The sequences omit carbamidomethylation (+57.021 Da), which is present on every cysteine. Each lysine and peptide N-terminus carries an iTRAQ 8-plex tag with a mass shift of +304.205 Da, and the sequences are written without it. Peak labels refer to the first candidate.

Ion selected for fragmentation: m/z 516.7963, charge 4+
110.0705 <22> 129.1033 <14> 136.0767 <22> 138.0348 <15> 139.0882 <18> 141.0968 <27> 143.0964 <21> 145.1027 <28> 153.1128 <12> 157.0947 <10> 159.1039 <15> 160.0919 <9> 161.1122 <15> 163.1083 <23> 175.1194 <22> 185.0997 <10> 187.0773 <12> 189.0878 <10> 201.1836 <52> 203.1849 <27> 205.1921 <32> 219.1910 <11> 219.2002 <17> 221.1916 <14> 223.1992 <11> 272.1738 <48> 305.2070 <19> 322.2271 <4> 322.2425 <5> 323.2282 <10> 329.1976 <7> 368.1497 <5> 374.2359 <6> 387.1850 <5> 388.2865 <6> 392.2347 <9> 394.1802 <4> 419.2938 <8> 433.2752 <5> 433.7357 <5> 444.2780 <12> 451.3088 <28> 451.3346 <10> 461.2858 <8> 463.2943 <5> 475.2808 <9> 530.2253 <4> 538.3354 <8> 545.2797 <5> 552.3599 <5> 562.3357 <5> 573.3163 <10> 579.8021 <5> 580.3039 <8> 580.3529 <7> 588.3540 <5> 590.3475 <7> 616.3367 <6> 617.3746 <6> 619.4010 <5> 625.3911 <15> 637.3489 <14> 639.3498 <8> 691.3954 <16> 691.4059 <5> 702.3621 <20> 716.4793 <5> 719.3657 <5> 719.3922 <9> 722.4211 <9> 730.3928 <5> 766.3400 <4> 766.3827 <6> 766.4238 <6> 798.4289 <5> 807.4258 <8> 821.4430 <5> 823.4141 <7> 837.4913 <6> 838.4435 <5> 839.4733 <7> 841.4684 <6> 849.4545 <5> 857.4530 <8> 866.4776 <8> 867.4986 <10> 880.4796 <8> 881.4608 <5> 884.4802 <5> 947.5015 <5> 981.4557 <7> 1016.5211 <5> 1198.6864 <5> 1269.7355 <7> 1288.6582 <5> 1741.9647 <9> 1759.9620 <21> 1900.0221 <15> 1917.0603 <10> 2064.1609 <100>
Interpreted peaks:
mz,ion
451.31,y1
580.35,y2
766.42,y4
590.35,b2
719.39,b3
866.48,b4
433.74,b4++
807.43,b8++
562.34,y2-H2O
691.40,y3-H2O
573.32,b2-NH3
702.36,b3-NH3
849.45,b4-NH3
798.43,b8-H2O++
691.41,a3
2064.16,precursor
305.21,intact tag
Likeliest peptide: REEFKGEEK (confidence 90%)
Formula: C70[13C]21H150N23[15N]3O27
Precursor mass error: -10.6 ppm
Bonds covered: 6 of 8
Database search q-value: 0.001
Order not shown by the fragments: R1-E2, G6-E7

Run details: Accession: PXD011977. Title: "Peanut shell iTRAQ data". Source species: Arachis hypogaea. Recorded for this sample: run type: fraction series; material: shell; extract: high-pH reversed-phase peptide fraction; itraq channels: mixed treatment conditions. Digestion enzyme: trypsin. Spectra were acquired on TripleTOF 5600.